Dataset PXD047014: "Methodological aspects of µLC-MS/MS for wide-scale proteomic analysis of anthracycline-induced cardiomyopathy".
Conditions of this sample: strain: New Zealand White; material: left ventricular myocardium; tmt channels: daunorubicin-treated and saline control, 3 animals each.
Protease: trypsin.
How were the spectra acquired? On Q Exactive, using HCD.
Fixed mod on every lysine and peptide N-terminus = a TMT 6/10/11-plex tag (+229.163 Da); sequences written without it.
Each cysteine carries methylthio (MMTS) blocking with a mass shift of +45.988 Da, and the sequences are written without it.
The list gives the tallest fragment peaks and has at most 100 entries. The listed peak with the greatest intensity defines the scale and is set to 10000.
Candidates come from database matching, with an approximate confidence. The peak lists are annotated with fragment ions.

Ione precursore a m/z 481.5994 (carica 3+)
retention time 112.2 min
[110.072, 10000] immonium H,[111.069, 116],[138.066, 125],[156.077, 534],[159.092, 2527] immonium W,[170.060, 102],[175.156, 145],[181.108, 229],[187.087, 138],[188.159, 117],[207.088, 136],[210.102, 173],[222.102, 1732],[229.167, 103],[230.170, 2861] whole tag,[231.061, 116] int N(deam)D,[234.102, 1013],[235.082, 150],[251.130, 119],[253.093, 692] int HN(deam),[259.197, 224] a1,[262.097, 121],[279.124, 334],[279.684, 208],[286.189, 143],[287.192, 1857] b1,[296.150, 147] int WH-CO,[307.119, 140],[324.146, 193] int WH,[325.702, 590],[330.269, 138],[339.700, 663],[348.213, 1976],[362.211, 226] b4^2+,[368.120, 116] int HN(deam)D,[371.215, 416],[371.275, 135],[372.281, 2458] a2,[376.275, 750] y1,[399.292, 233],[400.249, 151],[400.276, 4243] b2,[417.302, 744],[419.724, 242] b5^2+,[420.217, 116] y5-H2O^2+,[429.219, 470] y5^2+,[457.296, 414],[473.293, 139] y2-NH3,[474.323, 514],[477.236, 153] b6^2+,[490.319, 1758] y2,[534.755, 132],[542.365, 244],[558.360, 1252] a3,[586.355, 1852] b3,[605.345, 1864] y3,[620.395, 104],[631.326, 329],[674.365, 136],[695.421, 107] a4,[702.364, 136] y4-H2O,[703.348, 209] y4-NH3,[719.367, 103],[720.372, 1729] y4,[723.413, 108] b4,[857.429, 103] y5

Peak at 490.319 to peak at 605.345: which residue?
Gap of 115.026 observed, consistent with residue mass 115.027 for aspartate (D).

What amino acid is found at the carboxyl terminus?
K, lysine.

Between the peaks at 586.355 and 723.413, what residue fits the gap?
gap=137.058; residue=histidine (H); residue mass=137.059

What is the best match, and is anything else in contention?
GIWHN(deam)DNK
Estimated probability: 99%
Runners-up: none in contention